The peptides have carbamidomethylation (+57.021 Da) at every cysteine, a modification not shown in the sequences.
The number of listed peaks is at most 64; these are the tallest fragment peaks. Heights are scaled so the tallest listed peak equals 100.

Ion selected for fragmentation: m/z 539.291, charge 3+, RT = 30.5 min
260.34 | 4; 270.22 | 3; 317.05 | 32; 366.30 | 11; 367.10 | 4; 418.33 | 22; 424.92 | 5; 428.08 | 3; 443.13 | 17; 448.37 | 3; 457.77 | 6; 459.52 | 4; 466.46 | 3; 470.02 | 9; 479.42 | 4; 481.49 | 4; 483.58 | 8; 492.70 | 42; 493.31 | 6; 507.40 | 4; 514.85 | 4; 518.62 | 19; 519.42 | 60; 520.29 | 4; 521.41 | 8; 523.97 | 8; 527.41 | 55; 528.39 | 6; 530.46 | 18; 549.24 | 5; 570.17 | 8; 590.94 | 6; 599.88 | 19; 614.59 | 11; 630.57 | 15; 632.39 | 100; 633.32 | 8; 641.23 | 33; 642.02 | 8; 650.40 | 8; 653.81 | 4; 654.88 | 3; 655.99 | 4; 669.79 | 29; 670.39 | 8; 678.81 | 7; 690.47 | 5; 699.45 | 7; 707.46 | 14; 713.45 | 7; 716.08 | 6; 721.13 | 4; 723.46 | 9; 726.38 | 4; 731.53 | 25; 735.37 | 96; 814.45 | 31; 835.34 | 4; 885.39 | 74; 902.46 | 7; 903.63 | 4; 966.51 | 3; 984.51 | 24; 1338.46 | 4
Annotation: 317.05 y6^2+ or y3, 366.30 y7^2+, 418.33 y4, 443.13 b9^2+, 459.52 y9^2+, 492.70 b10^2+, 514.85 y10-H2O^2+, 519.42 y5, 520.29 y5 isotope, 523.97 y10^2+, 549.24 b11^2+, 590.94 b12-H2O^2+, 599.88 b12^2+, 632.39 y6, 633.32 y6 isotope, 641.23 b13-H2O^2+, 669.79 b14-H2O^2+, 678.81 b14^2+, 699.45 b7, 707.46 y14-H2O^2+, 713.45 y7-H2O, 726.38 b15-H2O^2+, 731.53 y7, 735.37 b15^2+, 814.45 b8, 885.39 b9, 966.51 b10-H2O, 984.51 b10
Hits:
1. LADQAAEDAVLTTGIK [0.99]
Modified residues: none
Molecular formula: C69H118N18O26
Theoretical neutral mass: 1614.8465 Da
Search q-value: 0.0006
Protein: ATP synthase subunit beta, mitochondrial (Tb427.03.1380, Q9GPE9)
Taxon: Trypanosoma brucei
Precursor neutral mass: 1614.851 Da

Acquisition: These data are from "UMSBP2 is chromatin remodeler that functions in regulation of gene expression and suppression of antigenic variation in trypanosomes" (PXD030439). Source organism: Trypanosoma brucei. The sample: material: cell lysate; treatment: affinity pull-down with TbUMSBP2 bait; extract: high-salt eluate, SDS-PAGE gel band, tryptic digest. Digestion enzyme: trypsin. Mass spectrometer LTQ Orbitrap, fragmentation CID. The fragment scans are low resolution (about ±0.5 m/z).